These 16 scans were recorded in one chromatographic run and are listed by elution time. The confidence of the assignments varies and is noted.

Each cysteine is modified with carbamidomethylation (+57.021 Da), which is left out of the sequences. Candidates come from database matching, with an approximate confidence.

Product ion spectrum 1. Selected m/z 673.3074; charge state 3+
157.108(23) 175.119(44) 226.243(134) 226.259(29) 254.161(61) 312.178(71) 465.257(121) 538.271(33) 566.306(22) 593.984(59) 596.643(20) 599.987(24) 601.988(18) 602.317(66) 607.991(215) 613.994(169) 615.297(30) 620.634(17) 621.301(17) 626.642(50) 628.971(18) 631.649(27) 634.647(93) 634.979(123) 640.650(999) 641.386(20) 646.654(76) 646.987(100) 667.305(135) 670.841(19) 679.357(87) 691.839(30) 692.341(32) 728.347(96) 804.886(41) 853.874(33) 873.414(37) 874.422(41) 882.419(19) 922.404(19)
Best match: RPQT[+79.9663]PETRPRT[+79.9663]PEHR
Match confidence: fairly high
Alternatives: RPQT[+79.9663]PET[+79.9663]RPRTPEHR (very low)
The peaks do not settle the modification site.
Observed mass: 2016.900 Da
Order not shown by the fragments: R1-P2, Q3-T4, P5-E6, T7-T11, P12-E13
Peak identities, assuming the first: 175.119 -> y1, 312.178 -> y2, 538.271 -> y4, 615.297 -> y9++, 728.347 -> y11++, 254.161 -> b2, 853.874 -> b13++, 922.404 -> b14++, 157.108 -> y1-H2O, 566.306 -> y9-H3PO4++, 679.357 -> y11-H3PO4++, 882.419 -> y14-H3PO4++, 465.257 -> b4-H3PO4, 691.839 -> b11-H3PO4++, 804.886 -> b13-H3PO4++, 873.414 -> b14-H3PO4++, 640.650 -> p-H3PO4+++, 667.305 -> p-H2O+++, 692.341 -> b11-H3PO4++ isotope

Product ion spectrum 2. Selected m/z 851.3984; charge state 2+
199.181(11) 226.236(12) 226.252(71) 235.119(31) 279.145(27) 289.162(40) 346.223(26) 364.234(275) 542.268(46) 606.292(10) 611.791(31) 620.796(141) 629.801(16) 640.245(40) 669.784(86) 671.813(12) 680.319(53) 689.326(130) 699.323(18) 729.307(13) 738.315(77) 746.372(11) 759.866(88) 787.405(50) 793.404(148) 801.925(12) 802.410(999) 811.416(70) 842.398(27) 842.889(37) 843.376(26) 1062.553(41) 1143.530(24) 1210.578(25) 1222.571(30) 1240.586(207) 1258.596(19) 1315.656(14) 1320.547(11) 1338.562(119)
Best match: IIHPGQCQKPSS[+79.9663]GGR
Match confidence: low
Alternatives: IIHPGQCQKPS[+79.9663]SGGR (very low)
The peaks do not settle the modification site.
Observed mass: 1700.782 Da
Peak identities, assuming the first: 289.162 -> y3, 640.245 -> y6, 1338.562 -> y12, 669.784 -> y12++, 738.315 -> y13++, 364.234 -> b3, 1062.553 -> b9, 542.268 -> y6-H3PO4, 1143.530 -> y11-H3PO4, 1240.586 -> y12-H3PO4, 1320.547 -> y12-H2O, 620.796 -> y12-H3PO4++, 689.326 -> y13-H3PO4++, 729.307 -> y13-H2O++, 346.223 -> b3-H2O, 1315.656 -> b12-H3PO4, 199.181 -> a2, 802.410 -> p-H3PO4++, 842.398 -> p-H2O++, 842.889 -> p-NH3++, 235.119 -> internal HP, 699.323 -> internal PGQCQK

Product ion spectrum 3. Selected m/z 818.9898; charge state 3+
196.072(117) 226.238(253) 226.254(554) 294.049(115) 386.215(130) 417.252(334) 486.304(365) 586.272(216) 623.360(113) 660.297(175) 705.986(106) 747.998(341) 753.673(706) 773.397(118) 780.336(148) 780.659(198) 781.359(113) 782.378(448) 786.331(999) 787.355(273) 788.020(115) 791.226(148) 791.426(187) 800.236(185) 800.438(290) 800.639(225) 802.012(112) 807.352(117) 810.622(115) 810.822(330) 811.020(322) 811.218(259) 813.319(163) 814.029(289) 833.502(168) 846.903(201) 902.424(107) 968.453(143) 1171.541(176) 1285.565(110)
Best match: S[+79.9663]GS[+79.9663]ENQEGGSGNDQDPLHPNKK
Match confidence: fairly high
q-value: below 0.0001
Observed mass: 2453.948 Da
Order not shown by the fragments: S1-Q6, G8-D15, P16-L17, P19-K22
Peak identities: 486.304 -> y4, 623.360 -> y5, 833.502 -> y7, 417.252 -> y7++, 782.378 -> y15++, 846.903 -> y16++, 902.424 -> y17-NH3++, 294.049 -> b3-H3PO4, 786.331 -> p-H3PO4+++, 813.319 -> p-NH3+++

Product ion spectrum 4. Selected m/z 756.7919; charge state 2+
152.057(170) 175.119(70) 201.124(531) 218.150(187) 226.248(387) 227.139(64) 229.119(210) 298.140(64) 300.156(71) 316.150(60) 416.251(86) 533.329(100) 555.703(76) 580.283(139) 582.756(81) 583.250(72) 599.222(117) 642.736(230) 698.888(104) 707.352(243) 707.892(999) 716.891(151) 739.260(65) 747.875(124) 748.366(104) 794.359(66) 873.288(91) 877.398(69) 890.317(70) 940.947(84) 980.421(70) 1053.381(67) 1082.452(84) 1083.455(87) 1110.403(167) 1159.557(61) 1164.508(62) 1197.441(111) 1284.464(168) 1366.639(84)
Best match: DISSGYCM[+15.9949]S[+79.9663]PTAK
Match confidence: fairly high
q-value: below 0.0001
Observed mass: 1511.569 Da
Order not shown by the fragments: D1-I2, C7-M8, P10-T11, A12-K13
Peak identities: 218.150 -> y2, 416.251 -> y4, 583.250 -> y5, 890.317 -> y7, 1053.381 -> y8, 1110.403 -> y9, 555.703 -> y9++, 1197.441 -> y10, 599.222 -> y10++, 1284.464 -> y11, 642.736 -> y11++, 229.119 -> b2, 316.150 -> b3, 873.288 -> y7-NH3, 298.140 -> b3-H2O, 201.124 -> a2

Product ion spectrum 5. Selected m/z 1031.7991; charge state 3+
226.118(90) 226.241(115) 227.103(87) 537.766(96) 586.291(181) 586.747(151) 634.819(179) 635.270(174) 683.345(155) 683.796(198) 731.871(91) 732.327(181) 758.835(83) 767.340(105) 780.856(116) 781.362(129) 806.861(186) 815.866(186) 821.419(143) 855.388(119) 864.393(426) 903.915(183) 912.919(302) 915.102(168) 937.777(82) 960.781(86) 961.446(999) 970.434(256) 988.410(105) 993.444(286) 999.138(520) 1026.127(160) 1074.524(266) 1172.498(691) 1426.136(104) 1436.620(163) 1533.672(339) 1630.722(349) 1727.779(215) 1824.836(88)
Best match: S[+79.9663]PSPLHHHQAPPPPPPQSSFHHEQDQP
Match confidence: very low
Alternatives: SPS[+79.9663]PLHHHQAPPPPPPQSSFHHEQDQP (very low)
The peaks do not settle the modification site.
Observed mass: 3092.375 Da
Peak identities, assuming the first: 1436.620 -> y12, 1533.672 -> y13, 767.340 -> y13++, 1630.722 -> y14, 815.866 -> y14++, 1727.779 -> y15, 864.393 -> y15++, 1824.836 -> y16, 912.919 -> y16++, 961.446 -> y17++, 1172.498 -> b10, 732.327 -> b13++, 780.856 -> b14++, 226.118 -> y2-H2O, 227.103 -> y2-NH3, 806.861 -> y14-H2O++, 855.388 -> y15-H2O++, 903.915 -> y16-H2O++, 1074.524 -> b10-H3PO4, 537.766 -> b10-H3PO4++, 586.291 -> b11-H3PO4++, 634.819 -> b12-H3PO4++, 683.345 -> b13-H3PO4++, 731.871 -> b14-H3PO4++, 999.138 -> p-H3PO4+++, 1026.127 -> p-NH3+++, 781.362 -> b14++ isotope

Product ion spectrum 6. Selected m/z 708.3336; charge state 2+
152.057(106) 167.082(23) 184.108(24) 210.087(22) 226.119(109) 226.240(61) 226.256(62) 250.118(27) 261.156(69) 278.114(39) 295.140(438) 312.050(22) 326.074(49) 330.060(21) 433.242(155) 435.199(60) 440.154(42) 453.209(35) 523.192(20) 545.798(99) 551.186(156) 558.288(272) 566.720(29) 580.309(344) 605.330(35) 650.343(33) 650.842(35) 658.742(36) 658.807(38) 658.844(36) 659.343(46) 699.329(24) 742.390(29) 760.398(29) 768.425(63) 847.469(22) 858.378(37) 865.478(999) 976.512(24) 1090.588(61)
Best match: ASS[+79.9663]PQPPLPAENK
Match confidence: high
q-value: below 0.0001
Observed mass: 1414.653 Da
Order not shown by the fragments: A1-S3, P4-Q5, P7-L8, P9-E11, N12-K13
Peak identities: 261.156 -> y2, 558.288 -> y5, 768.425 -> y7, 865.478 -> y8, 433.242 -> y8++, 1090.588 -> y10, 545.798 -> y10++, 326.074 -> b3, 551.186 -> b5, 858.378 -> b8, 847.469 -> y8-H2O, 976.512 -> y9-NH3, 580.309 -> y11-H3PO4++, 453.209 -> b5-H3PO4, 760.398 -> b8-H3PO4, 523.192 -> a5, 659.343 -> p-H3PO4++, 699.329 -> p-H2O++, 226.119 -> internal PQ, 605.330 -> internal PPLPAE

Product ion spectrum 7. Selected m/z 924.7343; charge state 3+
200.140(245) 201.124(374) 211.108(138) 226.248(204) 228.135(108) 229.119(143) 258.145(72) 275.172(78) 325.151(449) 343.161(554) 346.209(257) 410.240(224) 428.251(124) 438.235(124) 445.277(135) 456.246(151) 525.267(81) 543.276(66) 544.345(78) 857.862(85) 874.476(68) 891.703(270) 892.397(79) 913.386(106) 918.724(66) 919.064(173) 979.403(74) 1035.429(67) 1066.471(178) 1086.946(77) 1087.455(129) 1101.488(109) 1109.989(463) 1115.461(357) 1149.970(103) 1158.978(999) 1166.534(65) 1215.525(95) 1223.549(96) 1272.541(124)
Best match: EVNISGSQNEGEDDS[+79.9663]KETNDVVAQK
Match confidence: medium
Alternatives: EVNISGSQNEGEDDSKET[+79.9663]NDVVAQK (very low)
The peaks do not settle the modification site.
Observed mass: 2771.181 Da
Peak identities, assuming the first: 275.172 -> y2, 346.209 -> y3, 445.277 -> y4, 544.345 -> y5, 857.862 -> y15++, 979.403 -> y17++, 1086.946 -> y19++, 1115.461 -> y20++, 1158.978 -> y21++, 1215.525 -> y22++, 1272.541 -> y23++, 229.119 -> b2, 343.161 -> b3, 456.246 -> b4, 543.276 -> b5, 258.145 -> y2-NH3, 428.251 -> y4-NH3, 913.386 -> y16-H2O++, 1066.471 -> y20-H3PO4++, 1109.989 -> y21-H3PO4++, 1149.970 -> y21-H2O++, 1166.534 -> y22-H3PO4++, 1223.549 -> y23-H3PO4++, 211.108 -> b2-H2O, 325.151 -> b3-H2O, 438.235 -> b4-H2O, 525.267 -> b5-H2O, 201.124 -> a2, 918.724 -> p-H2O+++, 919.064 -> p-NH3+++, 200.140 -> internal NI-CO, 228.135 -> internal NI, 1087.455 -> y19++ isotope

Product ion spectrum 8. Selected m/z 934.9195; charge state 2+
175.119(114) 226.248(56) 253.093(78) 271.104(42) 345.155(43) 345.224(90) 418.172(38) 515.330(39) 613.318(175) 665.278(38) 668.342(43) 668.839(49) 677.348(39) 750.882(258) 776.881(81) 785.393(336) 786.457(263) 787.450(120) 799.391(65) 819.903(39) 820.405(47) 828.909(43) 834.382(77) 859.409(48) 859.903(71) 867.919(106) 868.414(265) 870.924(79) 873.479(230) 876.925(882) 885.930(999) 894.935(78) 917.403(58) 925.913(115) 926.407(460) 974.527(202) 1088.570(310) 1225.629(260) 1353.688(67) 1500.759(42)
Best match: NSS[+79.9663]FQHNTSPSSGIGIR
Match confidence: high
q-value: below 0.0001
Observed mass: 1867.824 Da
Order not shown by the fragments: N1-S2, S9-S12, G13-I14, G15-I16
Peak identities: 175.119 -> y1, 345.224 -> y3, 515.330 -> y5, 873.479 -> y9, 974.527 -> y10, 1088.570 -> y11, 1225.629 -> y12, 613.318 -> y12++, 1353.688 -> y13, 677.348 -> y13++, 1500.759 -> y14, 750.882 -> y14++, 834.382 -> y15++, 668.342 -> y13-H2O++, 668.839 -> y13-NH3++, 785.393 -> y15-H3PO4++, 828.909 -> y16-H3PO4++, 271.104 -> b3-H3PO4, 418.172 -> b4-H3PO4, 885.930 -> p-H3PO4++, 925.913 -> p-H2O++, 926.407 -> p-NH3++

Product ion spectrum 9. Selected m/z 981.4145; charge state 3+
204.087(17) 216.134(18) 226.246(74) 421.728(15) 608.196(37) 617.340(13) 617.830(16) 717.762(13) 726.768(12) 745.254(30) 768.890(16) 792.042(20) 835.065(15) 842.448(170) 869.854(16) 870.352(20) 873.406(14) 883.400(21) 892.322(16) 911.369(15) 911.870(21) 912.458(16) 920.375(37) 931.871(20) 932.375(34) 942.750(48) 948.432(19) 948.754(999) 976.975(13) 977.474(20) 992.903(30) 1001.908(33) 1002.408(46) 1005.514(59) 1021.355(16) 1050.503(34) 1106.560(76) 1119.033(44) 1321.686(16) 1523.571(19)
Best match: [+42.0106]-S[+79.9663]DDEHHFEASESGASKTYPQSAGNIR
Match confidence: fairly high
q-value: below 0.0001
Observed mass: 2941.222 Da
Order not shown by the fragments: S1-D2, E4-H5, E8-E11, S12-A14, P19-Q20, S21-R26
Peak identities: 617.340 -> y6, 842.448 -> y8, 421.728 -> y8++, 1005.514 -> y9, 1106.560 -> y10, 617.830 -> y11++, 1321.686 -> y12, 768.890 -> y15++, 976.975 -> y19++, 1050.503 -> y20++, 1119.033 -> y21++, 835.065 -> y23+++, 873.406 -> y24+++, 608.196 -> b5-H3PO4, 745.254 -> b6-H3PO4, 892.322 -> b7-H3PO4, 726.768 -> b13-H3PO4++, 1523.571 -> b14-H3PO4, 869.854 -> b16-H3PO4++, 920.375 -> b17-H3PO4++, 1001.908 -> b18-H3PO4++, 948.754 -> p-H3PO4+++, 216.134 -> internal SK, 870.352 -> b16-H3PO4++ isotope, 977.474 -> y19++ isotope, 1002.408 -> b18-H3PO4++ isotope

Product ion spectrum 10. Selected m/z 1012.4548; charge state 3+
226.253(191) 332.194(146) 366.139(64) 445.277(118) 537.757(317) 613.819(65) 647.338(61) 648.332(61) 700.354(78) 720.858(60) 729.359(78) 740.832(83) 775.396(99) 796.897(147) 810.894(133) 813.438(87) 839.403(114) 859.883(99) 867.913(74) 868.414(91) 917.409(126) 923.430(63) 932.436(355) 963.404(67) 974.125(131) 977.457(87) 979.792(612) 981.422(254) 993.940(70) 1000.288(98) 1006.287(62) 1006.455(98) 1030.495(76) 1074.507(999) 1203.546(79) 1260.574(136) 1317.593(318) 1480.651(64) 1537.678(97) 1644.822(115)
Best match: LPSQHHLSGSLS[+79.9663]SSGYGGEPSDQSDIGGAK
Match confidence: very low
Alternatives: LPSQHHLS[+79.9663]GSLSSSGYGGEPSDQSDIGGAK (very low); LPSQHHLSGS[+79.9663]LSSSGYGGEPSDQSDIGGAK (very low)
The peaks do not settle the modification site.
Observed mass: 3034.343 Da
Peak identities, assuming the first: 332.194 -> y4, 445.277 -> y5, 647.338 -> y7, 775.396 -> y8, 977.457 -> y10, 1074.507 -> y11, 537.757 -> y11++, 1203.546 -> y12, 1260.574 -> y13, 1317.593 -> y14, 1480.651 -> y15, 740.832 -> y15++, 1537.678 -> y16, 700.354 -> b6, 813.438 -> b7, 859.883 -> b16++, 981.422 -> b19++, 613.819 -> b12-H3PO4++, 729.359 -> b15-H3PO4++, 810.894 -> b16-H3PO4++, 839.403 -> b17-H3PO4++, 867.913 -> b18-H3PO4++, 932.436 -> b19-H3PO4++, 979.792 -> p-H3PO4+++, 1006.455 -> p-H2O+++, 868.414 -> b18-H3PO4++ isotope

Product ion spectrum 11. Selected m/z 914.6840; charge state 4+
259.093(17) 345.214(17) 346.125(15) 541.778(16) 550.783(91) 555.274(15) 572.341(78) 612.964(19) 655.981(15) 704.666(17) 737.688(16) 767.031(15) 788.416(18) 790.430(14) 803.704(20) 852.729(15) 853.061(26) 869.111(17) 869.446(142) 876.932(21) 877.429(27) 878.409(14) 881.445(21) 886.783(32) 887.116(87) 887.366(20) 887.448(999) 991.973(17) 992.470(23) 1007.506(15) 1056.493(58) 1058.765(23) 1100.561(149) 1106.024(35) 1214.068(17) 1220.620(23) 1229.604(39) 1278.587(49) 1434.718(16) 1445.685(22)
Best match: KKESSTEEVKPSAS[+79.9663]IATEEVSEEPNTSEPQVTK
Match confidence: very low
Alternatives: KKESSTEEVKPS[+79.9663]ASIATEEVSEEPNTSEPQVTK (very low); KKES[+79.9663]STEEVKPSASIATEEVSEEPNTSEPQVTK (very low); KKESS[+79.9663]TEEVKPSASIATEEVSEEPNTSEPQVTK (very low)
The peaks do not settle the modification site.
Observed mass: 3654.707 Da
Peak identities, assuming the first: 572.341 -> y5, 788.416 -> y7, 1100.561 -> y10, 550.783 -> y10++, 1229.604 -> y11, 1445.685 -> y13, 876.932 -> b16++, 991.973 -> b18++, 1056.493 -> b19++, 704.666 -> b19+++, 1106.024 -> b20++, 737.688 -> b20+++, 1214.068 -> b22++, 1278.587 -> b23++, 852.729 -> b23+++, 541.778 -> y10-H2O++, 1007.506 -> b19-H3PO4++, 346.125 -> internal SEE, 853.061 -> b23+++ isotope, 877.429 -> b16++ isotope, 992.470 -> b18++ isotope

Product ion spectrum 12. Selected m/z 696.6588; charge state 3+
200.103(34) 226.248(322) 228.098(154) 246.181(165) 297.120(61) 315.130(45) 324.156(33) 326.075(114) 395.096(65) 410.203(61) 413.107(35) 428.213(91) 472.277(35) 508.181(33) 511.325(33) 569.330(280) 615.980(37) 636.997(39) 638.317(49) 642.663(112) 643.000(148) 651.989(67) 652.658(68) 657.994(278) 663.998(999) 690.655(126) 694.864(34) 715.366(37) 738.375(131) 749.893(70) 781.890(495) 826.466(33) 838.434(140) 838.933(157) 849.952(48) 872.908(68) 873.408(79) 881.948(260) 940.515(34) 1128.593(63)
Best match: S[+79.9663]GTSLSSLM[+15.9949]STNEKPPEVK
Match confidence: fairly high
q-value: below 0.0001
Observed mass: 2086.955 Da
Order not shown by the fragments: S1-T3, S10-T11, E13-K14, P16-E17, V18-K19
Peak identities: 246.181 -> y2, 472.277 -> y4, 569.330 -> y5, 826.466 -> y7, 940.515 -> y8, 1128.593 -> y10, 638.317 -> y11++, 694.864 -> y12++, 738.375 -> y13++, 781.890 -> y14++, 838.434 -> y15++, 881.948 -> y16++, 326.075 -> b3, 413.107 -> b4, 749.893 -> y14-CH4SO++, 849.952 -> y16-CH4SO++, 228.098 -> b3-H3PO4, 315.130 -> b4-H3PO4, 395.096 -> b4-H2O, 428.213 -> b5-H3PO4, 508.181 -> b5-H2O, 715.366 -> b8-H3PO4, 872.908 -> b17-H3PO4++, 663.998 -> p-H3PO4+++, 690.655 -> p-H2O+++, 324.156 -> internal PPE, 838.933 -> y15++ isotope, 873.408 -> b17-H3PO4++ isotope

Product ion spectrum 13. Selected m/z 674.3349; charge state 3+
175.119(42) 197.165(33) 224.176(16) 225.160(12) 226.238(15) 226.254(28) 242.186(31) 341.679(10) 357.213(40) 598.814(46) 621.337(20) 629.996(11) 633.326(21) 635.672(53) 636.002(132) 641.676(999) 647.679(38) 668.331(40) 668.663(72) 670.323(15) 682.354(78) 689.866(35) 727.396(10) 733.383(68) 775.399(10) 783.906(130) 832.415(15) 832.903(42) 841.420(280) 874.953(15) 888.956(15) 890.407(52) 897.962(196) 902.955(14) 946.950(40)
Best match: KLDTSLS[+79.9663]MNLRPPPSER
Match confidence: high
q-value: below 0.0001
Observed mass: 2019.983 Da
Order not shown by the fragments: T4-S7, M8-R11, P12-E16
Peak identities: 175.119 -> y1, 682.354 -> y6, 341.679 -> y6++, 598.814 -> y10++, 890.407 -> y15++, 946.950 -> y16++, 242.186 -> b2, 357.213 -> b3, 670.323 -> b11++, 633.326 -> y11-H3PO4++, 689.866 -> y12-H3PO4++, 733.383 -> y13-H3PO4++, 783.906 -> y14-H3PO4++, 841.420 -> y15-H3PO4++, 897.962 -> y16-H3PO4++, 224.176 -> b2-H2O, 225.160 -> b2-NH3, 727.396 -> b7-H3PO4, 621.337 -> b11-H3PO4++, 874.953 -> b16-H3PO4++, 641.676 -> p-H3PO4+++, 668.331 -> p-H2O+++, 668.663 -> p-NH3+++

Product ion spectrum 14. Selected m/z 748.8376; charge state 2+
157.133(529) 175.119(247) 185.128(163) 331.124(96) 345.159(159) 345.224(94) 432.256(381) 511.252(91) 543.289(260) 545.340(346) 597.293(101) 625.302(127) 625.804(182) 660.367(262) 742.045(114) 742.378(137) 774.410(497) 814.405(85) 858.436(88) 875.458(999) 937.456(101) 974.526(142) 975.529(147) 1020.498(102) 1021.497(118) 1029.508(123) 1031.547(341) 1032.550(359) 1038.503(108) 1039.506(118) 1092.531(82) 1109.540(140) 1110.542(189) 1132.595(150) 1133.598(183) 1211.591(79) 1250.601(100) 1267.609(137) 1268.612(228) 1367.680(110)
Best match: S[+79.9663]SSLDLGVDPPSSR
Match confidence: very low
Alternatives: SSS[+79.9663]LDLGVDPPSSR (very low); SS[+79.9663]SLDLGVDPPSSR (very low)
The peaks do not settle the modification site.
Observed mass: 1495.661 Da
Peak identities, assuming the first: 175.119 -> y1, 543.289 -> y5, 814.405 -> y8
Probable second peptide in the scan: AICIVHNETATGVTNDISAVR, charge 3, m/z 747.72; its peaks: 185.128 -> b2, 345.159 -> b3, 345.224 -> y3, 432.256 -> y4, 545.340 -> y5, 660.367 -> y6, 774.410 -> y7, 875.458 -> y8, 937.456 -> b8, 974.526 -> y9, 1031.547 -> y10, 1038.503 -> b9, 1109.540 -> b10, 1132.595 -> y11, 1267.609 -> b12

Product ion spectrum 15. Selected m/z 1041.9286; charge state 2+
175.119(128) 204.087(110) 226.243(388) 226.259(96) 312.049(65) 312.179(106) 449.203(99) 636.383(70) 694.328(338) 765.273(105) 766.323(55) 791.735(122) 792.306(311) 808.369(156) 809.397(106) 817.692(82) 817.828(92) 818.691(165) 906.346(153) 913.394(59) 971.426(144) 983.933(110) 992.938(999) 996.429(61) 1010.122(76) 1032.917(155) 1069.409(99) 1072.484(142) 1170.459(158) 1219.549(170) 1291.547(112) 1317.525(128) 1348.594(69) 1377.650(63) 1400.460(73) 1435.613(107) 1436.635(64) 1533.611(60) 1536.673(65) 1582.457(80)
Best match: YGLDTSEFTYNPSES[+79.9663]HR
Match confidence: medium
Alternatives: YGLDTSEFTYNPS[+79.9663]ESHR (very low)
The peaks do not settle the modification site.
Observed mass: 2081.843 Da
Peak identities, assuming the first: 175.119 -> y1, 312.179 -> y2, 792.306 -> y6, 906.346 -> y7, 1069.409 -> y8, 1170.459 -> y9, 1317.525 -> y10, 1533.611 -> y12, 817.828 -> y13++, 449.203 -> b4, 766.323 -> b7, 913.394 -> b8, 1291.547 -> b11, 694.328 -> y6-H3PO4, 808.369 -> y7-H3PO4, 971.426 -> y8-H3PO4, 1072.484 -> y9-H3PO4, 1219.549 -> y10-H3PO4, 1348.594 -> y11-H3PO4, 1435.613 -> y12-H3PO4, 1536.673 -> y13-H3PO4, 996.429 -> b9-H2O, 992.938 -> p-H3PO4++, 1032.917 -> p-H2O++

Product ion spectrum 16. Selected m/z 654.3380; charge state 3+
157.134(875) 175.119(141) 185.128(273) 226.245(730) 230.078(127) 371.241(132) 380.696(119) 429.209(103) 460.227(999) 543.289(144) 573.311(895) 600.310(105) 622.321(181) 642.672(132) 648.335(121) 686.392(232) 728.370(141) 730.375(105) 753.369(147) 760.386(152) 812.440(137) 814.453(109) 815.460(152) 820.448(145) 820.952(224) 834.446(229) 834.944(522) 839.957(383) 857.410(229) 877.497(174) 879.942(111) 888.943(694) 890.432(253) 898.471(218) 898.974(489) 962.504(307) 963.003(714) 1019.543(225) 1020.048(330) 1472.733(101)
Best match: AIGTLLNSHFLQQS[+79.9663]PVR
Match confidence: fairly high
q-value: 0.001
Observed mass: 1959.992 Da
Order not shown by the fragments: A1-I2, G3-L5, L6-S14, P15-V16
Peak identities: 175.119 -> y1, 371.241 -> y3, 753.369 -> y12++, 888.943 -> y15++, 185.128 -> b2, 839.957 -> y15-H3PO4++, 879.942 -> y15-H2O++, 157.134 -> a2, 648.335 -> p-H2O+++

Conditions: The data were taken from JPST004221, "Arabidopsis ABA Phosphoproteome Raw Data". Derived from Arabidopsis thaliana. Sample conditions: strain: Col-0; genotype: wild type; material: shoot; treatment: abscisic acid (ABA); dose: 50 µM; time: 90 min; extract: phosphopeptide enrichment (HAMMOC). Digested with trypsin. Fragment spectra were generated by HCD and measured on Q Exactive.